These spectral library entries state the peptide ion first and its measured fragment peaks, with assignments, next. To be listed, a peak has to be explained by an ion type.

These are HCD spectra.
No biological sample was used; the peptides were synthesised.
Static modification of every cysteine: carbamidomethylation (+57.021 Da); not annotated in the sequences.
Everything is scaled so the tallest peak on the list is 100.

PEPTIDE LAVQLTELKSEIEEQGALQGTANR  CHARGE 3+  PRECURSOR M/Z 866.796
> 101.0708(7) (immonium Q)
> 157.1336(21) (a2)
> 175.1188(14) (y1)
> 185.1285(45) (b2)
> 228.1343(30) (int(VQ))
> 242.1502(11) (int(QL))
> 284.1960(16) (b3)
> 289.1616(13) (y2)
> 299.1711(13) (int(AVQ))
> 344.1808(8) (int(LTE))
> 360.1985(13) (y3)
> 412.2558(29) (b4)
> 461.2468(11) (y4)
> 497.3447(7) (a5)
> 499.2607(9) (y10-H2O²⁺)
> 518.2680(100) (y5)
> 525.3391(15) (b5)
> 628.3109(9) (y6-H2O)
> 629.2980(16) (y6-NH3)
> 646.3264(75) (y6)
> 737.4128(7) (b7-H2O)
> 755.4307(13) (b7)
> 759.4121(61) (y7)
> 792.4261(7) (b14²⁺)
> 830.4482(31) (y8)
> 868.5150(8) (b8)
> 884.9736(9) (b16²⁺)
> 885.4696(16) (b16²⁺ iso1)
> 887.4684(92) (y9)
> 922.4722(10) (y17²⁺)
> 986.9943(6) (y18²⁺)
> 998.5054(11) (y10-NH3)
> 1015.5279(32) (y10)
> 1029.0084(11) (y19-NH3²⁺)
> 1037.5264(24) (y19²⁺)
> 1085.5575(10) (y20-NH3²⁺)
> 1094.0663(19) (y20²⁺)
> 1144.5656(24) (y11)
> 1149.5901(11) (y21-NH3²⁺)
> 1158.1016(10) (y21²⁺)
> 1158.5999(17) (y21²⁺ iso1)
> 1207.6284(7) (y22²⁺)
> 1212.6744(11) (b11)
> 1273.6118(16) (y12)
> 1325.7604(7) (b12)
> 1326.7689(8) (b12 iso1)
> 1386.6893(6) (y13)
> 1602.7638(9) (y15)
Probability correct: 99%

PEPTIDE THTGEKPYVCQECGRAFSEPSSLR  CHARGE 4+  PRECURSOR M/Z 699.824
> 102.0544(12) (immonium E)
> 110.0713(43) (immonium H)
> 120.0810(26) (immonium F)
> 133.0420(13) (immonium C(cam))
> 136.0758(26) (immonium Y)
> 159.0758(14) (int(TG))
> 175.1190(25) (y1)
> 209.0913(11) (int(EP-H2O))
> 211.1179(13) (a2)
> 221.1034(12) (b2-H2O)
> 227.1021(9) (int(EP))
> 233.1290(23) (int(PY-CO))
> 239.1136(100) (b2)
> 261.1226(19) (int(PY))
> 340.1624(12) (b3)
> 559.3201(47) (y5)
> 683.8342(26) (y12²⁺)
> 714.9976(10) (y18³⁺)
> 748.3499(30) (y13²⁺)
> 775.3979(19) (y7)
> 803.8735(10) (y14-NH3²⁺)
> 804.3820(13) (y14-NH3²⁺ iso1)
> 812.3840(31) (y14²⁺)
> 853.4059(23) (y22³⁺)
> 892.3939(84) (y15²⁺)
> 941.9319(45) (y16²⁺)
> 993.4997(10) (y9)
> 1023.4650(26) (y17²⁺)
> 1063.4773(11) (y18-NH3²⁺)
> 1071.9904(93) (y18²⁺)
Probability correct: 99%

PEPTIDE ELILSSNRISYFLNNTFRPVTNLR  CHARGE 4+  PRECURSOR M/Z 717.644
> 120.0810(12) (immonium F)
> 136.0759(8) (immonium Y)
> 173.1285(2) (int(LS-CO))
> 175.1191(11) (y1)
> 197.1286(13) (int(PV))
> 199.1805(10) (int(LI-CO))
> 201.1233(4) (int(LS))
> 215.1391(58) (a2)
> 225.1231(10) (b2-H2O)
> 227.1750(4) (int(LI))
> 243.1343(36) (b2)
> 338.2074(10) (b3-H2O)
> 356.2183(7) (b3)
> 445.2168(3) (int(SSNR))
> 451.2934(2) (b4-H2O)
> 501.7940(2) (y8²⁺)
> 552.3225(3) (y9²⁺)
> 609.3400(4) (y10²⁺)
> 657.8483(2) (y11-NH3²⁺)
> 666.3635(11) (y11²⁺)
> 699.4163(12) (y6)
> 722.9049(13) (y12²⁺)
> 742.4063(4) (y18³⁺)
> 771.4153(22) (y19³⁺)
> 796.4401(11) (y13²⁺)
> 800.4251(93) (y20³⁺)
> 838.1218(100) (y21³⁺)
> 875.8209(46) (y22³⁺)
> 877.9695(7) (y14²⁺)
> 895.5047(2) (b8-H2O)
> 913.5112(3) (b8)
> 921.4873(12) (y15²⁺)
> 978.0304(6) (y16²⁺)
Probability correct: 99%